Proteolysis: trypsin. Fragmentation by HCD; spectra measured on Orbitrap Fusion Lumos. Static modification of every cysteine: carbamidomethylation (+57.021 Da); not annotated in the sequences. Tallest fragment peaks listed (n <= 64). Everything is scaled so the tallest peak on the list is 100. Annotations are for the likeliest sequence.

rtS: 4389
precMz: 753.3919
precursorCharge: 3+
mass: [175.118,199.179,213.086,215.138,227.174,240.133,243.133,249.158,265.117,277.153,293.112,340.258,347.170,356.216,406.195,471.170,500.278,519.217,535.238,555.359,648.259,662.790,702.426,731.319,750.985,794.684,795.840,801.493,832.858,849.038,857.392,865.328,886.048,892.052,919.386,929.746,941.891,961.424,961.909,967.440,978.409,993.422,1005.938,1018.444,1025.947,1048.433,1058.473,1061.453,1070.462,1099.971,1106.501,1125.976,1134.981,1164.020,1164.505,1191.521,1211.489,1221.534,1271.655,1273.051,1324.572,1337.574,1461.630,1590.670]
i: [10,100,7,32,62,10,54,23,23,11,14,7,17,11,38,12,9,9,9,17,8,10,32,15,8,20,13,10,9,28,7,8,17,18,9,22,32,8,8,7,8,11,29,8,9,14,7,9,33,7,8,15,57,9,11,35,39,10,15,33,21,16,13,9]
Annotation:
m/z 175.118: y1 +R
m/z 555.359: y5
m/z 702.426: y6 +F
m/z 801.493: y7 +V
m/z 1271.655: y11
m/z 227.174: b2 +II
m/z 356.216: b3 +E
m/z 199.179: a2
m/z 471.170: PDEE internal
Candidates, best first:
* IIEM[+15.9949]TGVAGVPDEEVFGPLLR (very likely, 90%)
Elemental formula: C101H164N24O32S; Calculated monoisotopic mass: 2257.1664 Da; Precursor error: -5.6 ppm; Cleavages seen: 7 of 20; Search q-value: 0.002; Cleavage: one end was not made by the enzyme; Order not fixed by the main ion series: M4-V10, P11-E14, G17-L20